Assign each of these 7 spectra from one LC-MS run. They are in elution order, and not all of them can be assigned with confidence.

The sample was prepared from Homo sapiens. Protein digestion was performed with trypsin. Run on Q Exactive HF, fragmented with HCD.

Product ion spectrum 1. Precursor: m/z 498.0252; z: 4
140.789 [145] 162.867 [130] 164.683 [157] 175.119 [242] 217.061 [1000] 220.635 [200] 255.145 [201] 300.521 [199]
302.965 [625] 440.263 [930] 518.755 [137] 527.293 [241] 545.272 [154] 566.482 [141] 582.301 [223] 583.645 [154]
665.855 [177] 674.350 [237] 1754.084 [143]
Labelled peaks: 175.119 -> y1, 440.263 -> y4, 220.635 -> y4^2, 527.293 -> y5, 674.350 -> b14^2, 255.145 -> y2-17
Suggested sequence: GKLGGPKETPPNGNLSPAPR picked at isotope +2
Assignment confidence: possible
Could also be: none

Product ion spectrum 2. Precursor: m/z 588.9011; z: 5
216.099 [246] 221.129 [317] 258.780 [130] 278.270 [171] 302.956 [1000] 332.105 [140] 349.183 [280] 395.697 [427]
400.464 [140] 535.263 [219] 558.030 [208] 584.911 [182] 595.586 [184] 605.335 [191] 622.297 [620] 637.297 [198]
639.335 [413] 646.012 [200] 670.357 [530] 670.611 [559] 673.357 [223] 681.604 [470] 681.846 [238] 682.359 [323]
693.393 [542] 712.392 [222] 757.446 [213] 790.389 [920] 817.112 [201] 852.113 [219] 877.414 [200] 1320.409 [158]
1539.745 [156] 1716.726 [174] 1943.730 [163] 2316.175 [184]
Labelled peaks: 349.183 -> y3, 535.263 -> y4, 622.297 -> y5, 790.389 -> y7, 395.697 -> y7^2, 877.414 -> y8, 216.099 -> b2
Suggested sequence: SQGLSGDKTSGFRPIAKPAYSPASWSSR picked at isotope +2
Assignment confidence: possible
Could also be: none

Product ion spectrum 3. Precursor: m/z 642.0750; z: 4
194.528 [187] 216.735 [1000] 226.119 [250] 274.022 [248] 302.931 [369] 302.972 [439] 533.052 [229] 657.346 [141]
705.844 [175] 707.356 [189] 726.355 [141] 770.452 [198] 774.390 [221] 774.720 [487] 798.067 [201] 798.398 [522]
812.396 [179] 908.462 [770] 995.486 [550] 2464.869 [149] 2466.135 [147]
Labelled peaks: 657.346 -> y5, 908.462 -> y8, 995.486 -> y9, 705.844 -> y13^2, 774.390 -> y22^3, 798.067 -> y23^3, 226.119 -> b3-18, 774.720 -> y22^3 13C, 798.398 -> y23^3 13C
Suggested sequence: ATAPSVRGEDAVSEAKSPGPFFSTR picked at isotope +1
Assignment confidence: probable
Could also be: none

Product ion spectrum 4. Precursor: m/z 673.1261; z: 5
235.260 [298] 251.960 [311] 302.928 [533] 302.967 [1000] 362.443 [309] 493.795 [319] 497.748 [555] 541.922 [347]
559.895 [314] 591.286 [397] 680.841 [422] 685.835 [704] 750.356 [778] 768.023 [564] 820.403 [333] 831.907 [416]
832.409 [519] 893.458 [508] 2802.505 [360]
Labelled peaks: 591.286 -> y4, 685.835 -> y11^2, 750.356 -> y12^2, 497.748 -> b9^2
Suggested sequence: TVNKHGDEIITSTTSNYETQTFSSKTEWR picked at isotope +1
Assignment confidence: possible
Could also be: none

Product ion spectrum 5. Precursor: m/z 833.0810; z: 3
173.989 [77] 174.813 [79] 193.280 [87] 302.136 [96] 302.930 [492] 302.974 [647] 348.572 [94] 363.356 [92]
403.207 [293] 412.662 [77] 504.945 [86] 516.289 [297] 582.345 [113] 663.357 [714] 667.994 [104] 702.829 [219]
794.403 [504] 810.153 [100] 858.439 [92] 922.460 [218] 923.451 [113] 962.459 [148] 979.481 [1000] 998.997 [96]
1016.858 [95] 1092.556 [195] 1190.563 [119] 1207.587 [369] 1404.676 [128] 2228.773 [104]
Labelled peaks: 403.207 -> y3, 516.289 -> y4, 663.357 -> y5, 794.403 -> y6, 922.460 -> y7, 979.481 -> y8, 1092.556 -> y9, 1207.587 -> y10, 858.439 -> b8, 1190.563 -> b12, 1404.676 -> b14, 702.829 -> b14^2, 962.459 -> y8-17, 302.136 -> internal SVD
Suggested sequence: ISKQQEGSSASSVDLGQMFINNR picked at isotope +1
Assignment confidence: probable
Could also be: none

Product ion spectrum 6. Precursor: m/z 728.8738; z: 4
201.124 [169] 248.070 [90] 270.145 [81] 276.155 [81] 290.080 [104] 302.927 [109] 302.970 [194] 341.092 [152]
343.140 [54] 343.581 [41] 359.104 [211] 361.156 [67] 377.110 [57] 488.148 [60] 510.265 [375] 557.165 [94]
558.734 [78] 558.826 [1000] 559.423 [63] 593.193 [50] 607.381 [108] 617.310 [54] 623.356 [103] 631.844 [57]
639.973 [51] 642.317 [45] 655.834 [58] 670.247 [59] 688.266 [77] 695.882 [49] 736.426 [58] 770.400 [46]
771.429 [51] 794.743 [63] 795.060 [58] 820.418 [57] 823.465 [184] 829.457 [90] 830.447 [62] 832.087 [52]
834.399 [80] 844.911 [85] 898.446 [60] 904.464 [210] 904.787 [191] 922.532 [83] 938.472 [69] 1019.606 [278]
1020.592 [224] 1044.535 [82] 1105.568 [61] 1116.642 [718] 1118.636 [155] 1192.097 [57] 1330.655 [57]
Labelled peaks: 829.457 -> y7, 1044.535 -> y9, 655.834 -> y11^2, 1105.568 -> y19^2, 794.743 -> y21^3, 904.464 -> y24^3, 201.124 -> b2, 832.087 -> b23^3, 642.317 -> y5-17, 270.145 -> b3-18
Suggested sequence: VTSLETATEKVEALEHESQGLQLENR picked at isotope +1
Assignment confidence: likely
Could also be: none

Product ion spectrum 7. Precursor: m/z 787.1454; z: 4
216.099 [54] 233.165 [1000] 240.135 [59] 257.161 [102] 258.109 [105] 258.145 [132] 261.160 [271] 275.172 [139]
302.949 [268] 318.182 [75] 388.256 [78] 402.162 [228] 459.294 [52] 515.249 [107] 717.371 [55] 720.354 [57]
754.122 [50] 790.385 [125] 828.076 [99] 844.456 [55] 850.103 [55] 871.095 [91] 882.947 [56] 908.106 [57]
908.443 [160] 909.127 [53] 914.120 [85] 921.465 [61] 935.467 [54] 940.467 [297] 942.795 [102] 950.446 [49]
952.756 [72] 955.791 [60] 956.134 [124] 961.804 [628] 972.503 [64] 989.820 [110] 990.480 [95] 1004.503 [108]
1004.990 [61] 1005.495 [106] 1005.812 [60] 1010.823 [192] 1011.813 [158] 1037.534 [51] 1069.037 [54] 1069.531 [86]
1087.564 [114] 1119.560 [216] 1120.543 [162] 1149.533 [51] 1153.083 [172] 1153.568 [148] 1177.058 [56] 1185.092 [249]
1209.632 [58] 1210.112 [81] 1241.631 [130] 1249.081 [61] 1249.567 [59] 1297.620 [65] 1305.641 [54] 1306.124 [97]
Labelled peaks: 275.172 -> y2, 388.256 -> y3, 459.294 -> y4, 844.456 -> y7, 882.947 -> y14^2, 940.467 -> y15^2, 1004.503 -> y16^2, 1069.037 -> y17^2, 1119.560 -> y18^2, 1185.092 -> y19^2, 790.385 -> y19^3, 1241.631 -> y20^2, 828.076 -> y20^3, 871.095 -> y21^3, 942.795 -> y23^3, 961.804 -> y24^3, 1010.823 -> y25^3, 261.160 -> b2, 318.182 -> b3, 257.161 -> y2-18, 258.145 -> y2-17, 1087.564 -> y18-64^2, 1153.083 -> y19-64^2, 1297.620 -> y21-17^2, 233.165 -> a2, 216.099 -> internal SQ, 258.109 -> internal QE, 402.162 -> internal GSQE, 1069.531 -> y17^2 13C
Suggested sequence: LFGSQEIMTEKDM[+15.9949]ELFRDIQEQALQK picked at isotope +2
Assignment confidence: confident
Could also be: none